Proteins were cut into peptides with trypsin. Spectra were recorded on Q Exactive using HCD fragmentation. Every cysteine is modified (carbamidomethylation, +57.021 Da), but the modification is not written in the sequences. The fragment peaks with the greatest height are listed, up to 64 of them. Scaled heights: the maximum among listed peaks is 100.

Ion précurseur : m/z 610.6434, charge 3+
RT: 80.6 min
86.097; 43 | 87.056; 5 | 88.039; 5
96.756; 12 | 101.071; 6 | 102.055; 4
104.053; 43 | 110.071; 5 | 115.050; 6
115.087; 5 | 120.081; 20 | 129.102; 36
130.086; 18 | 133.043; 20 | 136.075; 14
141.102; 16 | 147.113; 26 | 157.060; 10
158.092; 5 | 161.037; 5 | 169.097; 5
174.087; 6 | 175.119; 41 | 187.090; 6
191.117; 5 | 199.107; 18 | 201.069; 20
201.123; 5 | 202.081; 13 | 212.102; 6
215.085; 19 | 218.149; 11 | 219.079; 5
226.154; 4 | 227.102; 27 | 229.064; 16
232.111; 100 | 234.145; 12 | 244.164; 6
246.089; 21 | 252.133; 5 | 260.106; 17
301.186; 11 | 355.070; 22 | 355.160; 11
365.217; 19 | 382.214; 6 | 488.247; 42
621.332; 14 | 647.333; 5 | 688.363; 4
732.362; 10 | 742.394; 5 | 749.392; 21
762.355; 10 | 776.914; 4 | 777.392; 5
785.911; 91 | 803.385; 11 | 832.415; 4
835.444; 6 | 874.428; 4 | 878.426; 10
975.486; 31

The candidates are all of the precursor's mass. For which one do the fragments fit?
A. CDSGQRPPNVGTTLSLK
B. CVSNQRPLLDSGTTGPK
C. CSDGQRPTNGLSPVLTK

Choice B, CVSNQRPLLDSGTTGPK.

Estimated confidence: 99%
Peak identities:
imm L/I	86.097
imm N	87.056
imm D	88.039
imm Q	101.071
y1-H2O	129.102
y1-NH3	130.086
a1	133.043
y1	147.113
y2-H2O	226.154
a2	232.111
y2	244.164
b2	260.106
y3	301.186
y7	647.333
y14²⁺	742.394
y8	762.355
y15-NH3²⁺	777.392
y15²⁺	785.911
y16²⁺	835.444
Likely interfering peptide: MNPEQGAQFAK (2+), giving y2 218.149, b2 246.089, y3 365.217, y6 621.332, y7 749.392, y9 975.486